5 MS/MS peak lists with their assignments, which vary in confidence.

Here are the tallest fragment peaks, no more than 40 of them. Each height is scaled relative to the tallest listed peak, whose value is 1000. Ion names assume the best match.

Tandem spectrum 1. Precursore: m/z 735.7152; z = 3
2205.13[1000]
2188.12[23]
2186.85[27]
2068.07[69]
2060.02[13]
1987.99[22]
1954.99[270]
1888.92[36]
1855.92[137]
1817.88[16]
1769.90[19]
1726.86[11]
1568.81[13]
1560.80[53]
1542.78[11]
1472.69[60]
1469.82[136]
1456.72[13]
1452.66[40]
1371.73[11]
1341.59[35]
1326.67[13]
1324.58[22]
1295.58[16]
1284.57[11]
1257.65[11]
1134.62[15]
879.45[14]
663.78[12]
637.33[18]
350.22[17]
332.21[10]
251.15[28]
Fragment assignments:
1326.67: y(12)
1568.81: y(14) +LE
1855.92: y(17) +SAE
1954.99: y(18) +V
2068.07: y(19) +L
251.15: b(2) +HL
350.22: b(3) +V
637.33: b(6) +SAE
879.45: b(8) +LE
1134.62: b(10) +VR
1560.80: b(14)
1817.88: b(16) +PC[Carbamidomethyl]
1888.92: b(17) +A
1987.99: b(18) +V
332.21: b(3)-H2O
1542.78: b(14)-H2O
2205.13: p
Peptide: HLVSAELEVRPAEEPC[Carbamidomethyl]AVAK (near certain, 99%)
Mods: carbamidomethylation on C16
Formula: C95H157N27O31S
Monoisotopic mass: 2204.1260 Da
Source protein: Ribosome-releasing factor 2, mitochondrial (Gfm2, Q8R2Q4)
Protein's organism: Mus musculus

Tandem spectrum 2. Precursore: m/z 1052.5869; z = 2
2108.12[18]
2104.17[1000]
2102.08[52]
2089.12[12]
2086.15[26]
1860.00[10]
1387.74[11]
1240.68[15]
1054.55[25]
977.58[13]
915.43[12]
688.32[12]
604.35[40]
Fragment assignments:
604.35: y(5)
977.58: y(8) +LFL
688.32: b(6)
915.43: b(8) +VQ
1240.68: b(11) +VIL
1387.74: b(12) +F
2104.17: p
Peptide: HLANHDVQVILFLPNFVK (very likely, 90%)
Mods: none
Formula: C100H154N26O24
Monoisotopic mass: 2103.1629 Da
Source protein: Enhancer of mRNA-decapping protein 3 (Edc3, Q8K2D3)
Protein's organism: Mus musculus

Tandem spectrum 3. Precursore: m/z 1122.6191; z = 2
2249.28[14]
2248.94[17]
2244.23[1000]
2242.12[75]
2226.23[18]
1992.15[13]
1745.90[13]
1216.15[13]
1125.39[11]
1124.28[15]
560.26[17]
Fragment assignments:
1992.15: y(19)
560.26: b(5)
2244.23: p
Peptide: HDHAVSLLTAASPTISLLLER (toss-up, 60%)

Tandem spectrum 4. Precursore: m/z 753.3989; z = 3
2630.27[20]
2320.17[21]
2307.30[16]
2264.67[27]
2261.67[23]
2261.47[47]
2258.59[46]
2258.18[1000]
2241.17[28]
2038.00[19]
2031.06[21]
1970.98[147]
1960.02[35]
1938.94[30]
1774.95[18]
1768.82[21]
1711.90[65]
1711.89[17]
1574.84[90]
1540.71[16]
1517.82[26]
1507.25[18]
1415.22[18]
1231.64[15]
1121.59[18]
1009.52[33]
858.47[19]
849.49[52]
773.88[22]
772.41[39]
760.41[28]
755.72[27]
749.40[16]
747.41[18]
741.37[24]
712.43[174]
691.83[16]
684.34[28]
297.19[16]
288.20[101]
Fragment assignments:
288.20: y(2) +LR
712.43: y(6)
849.49: y(7) +H
1009.52: y(8) +C[Carbamidomethyl]
1517.82: y(13)
1574.84: y(14) +G
1711.90: y(15) +H
1960.02: y(17) +TF
2031.06: y(18) +A
684.34: b(7)
741.37: b(8) +G
773.88: b(15)^2+
1970.98: b(19)
2258.18: p
Peptide: GGLATFHGPGQLLC[Carbamidomethyl]HPVLDLR (very likely, 90%)
Mods: carbamidomethylation on C14
Formula: C101H160N30O27S
Monoisotopic mass: 2257.1790 Da
Source protein: Octanoyl-[acyl-carrier-protein]:protein N-octanoyltransferase LIPT2, mitochondrial (Lipt2, Q9D009)
Protein's organism: Mus musculus

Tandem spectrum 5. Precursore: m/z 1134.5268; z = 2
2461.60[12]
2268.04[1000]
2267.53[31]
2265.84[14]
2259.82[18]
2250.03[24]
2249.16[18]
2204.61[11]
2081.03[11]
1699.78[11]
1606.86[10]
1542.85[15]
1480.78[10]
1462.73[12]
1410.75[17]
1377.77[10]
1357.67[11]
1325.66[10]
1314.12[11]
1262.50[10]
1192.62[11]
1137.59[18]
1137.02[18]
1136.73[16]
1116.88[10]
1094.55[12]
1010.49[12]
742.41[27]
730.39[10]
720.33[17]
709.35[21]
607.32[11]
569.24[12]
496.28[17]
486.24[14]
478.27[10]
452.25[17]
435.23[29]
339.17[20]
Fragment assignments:
569.24: y(4)
486.24: b(4)
720.33: b(6) +FS
1699.78: b(14)
2268.04: p
Peptide: LAWDFSPEQLDHLFDC[Carbamidomethyl]FK (toss-up, 60%)

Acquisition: Origin (species): Mus musculus. enzyme=trypsin. Which instrument? timsTOF Pro. Multiply charged fragments may be listed at their singly charged m/z, since the data were charge-deconvoluted.